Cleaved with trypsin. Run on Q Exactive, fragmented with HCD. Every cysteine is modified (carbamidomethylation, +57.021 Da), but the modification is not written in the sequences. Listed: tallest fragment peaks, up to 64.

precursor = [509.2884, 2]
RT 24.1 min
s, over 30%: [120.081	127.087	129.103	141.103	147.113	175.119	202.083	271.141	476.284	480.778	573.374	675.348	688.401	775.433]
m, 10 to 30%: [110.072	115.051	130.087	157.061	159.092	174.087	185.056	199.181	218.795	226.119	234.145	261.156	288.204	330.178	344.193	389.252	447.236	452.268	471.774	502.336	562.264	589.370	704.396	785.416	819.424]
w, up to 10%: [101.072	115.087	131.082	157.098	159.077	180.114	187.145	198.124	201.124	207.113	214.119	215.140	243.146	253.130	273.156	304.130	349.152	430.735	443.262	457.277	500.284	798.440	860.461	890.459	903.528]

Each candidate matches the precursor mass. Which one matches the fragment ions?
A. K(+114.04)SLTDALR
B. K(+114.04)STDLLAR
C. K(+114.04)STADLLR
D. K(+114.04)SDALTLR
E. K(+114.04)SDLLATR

Choose D, K(+114.04)SDALTLR.

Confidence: 99%
Peak labels: y1 = 175.119; y2 = 288.204; b2 = 330.178; y3 = 389.252; parent-H2O++ = 500.284; y4 = 502.336; y5 = 573.374; y6 = 688.401; y7 = 775.433